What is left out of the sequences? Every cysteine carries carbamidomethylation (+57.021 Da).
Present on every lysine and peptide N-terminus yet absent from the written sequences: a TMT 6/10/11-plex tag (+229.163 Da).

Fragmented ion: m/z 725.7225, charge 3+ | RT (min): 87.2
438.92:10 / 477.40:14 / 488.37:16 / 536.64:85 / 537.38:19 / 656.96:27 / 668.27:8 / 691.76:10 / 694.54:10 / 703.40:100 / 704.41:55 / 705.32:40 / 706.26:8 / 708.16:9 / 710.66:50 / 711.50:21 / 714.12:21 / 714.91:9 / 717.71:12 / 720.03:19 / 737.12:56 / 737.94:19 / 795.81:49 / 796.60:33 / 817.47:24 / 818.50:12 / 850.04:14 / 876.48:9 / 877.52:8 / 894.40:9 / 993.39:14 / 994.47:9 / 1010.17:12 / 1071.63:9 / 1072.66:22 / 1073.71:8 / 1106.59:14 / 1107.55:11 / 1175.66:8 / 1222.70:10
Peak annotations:
477.40 y2
703.40 y4
817.47 y5
691.76 y10^2+
894.40 b7
993.39 b8
1106.59 b9
737.12 b12^2+
850.04 b14^2+
876.48 b7-H2O
488.37 b8-H2O^2+
720.03 precursor-H2O^3+
704.41 y4 isotope
818.50 y5 isotope
994.47 b8 isotope
1107.55 b9 isotope
ID: ASGNYATVIS(+27.99)HNPETK (35%)

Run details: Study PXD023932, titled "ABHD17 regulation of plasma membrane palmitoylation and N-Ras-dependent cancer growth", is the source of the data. Origin (species): Homo sapiens. Conditions of this sample: strain: OCI-AML3; material: cells. The digest was prepared with trypsin. These are CID spectra. Expect fragment mass errors of up to 0.5 m/z.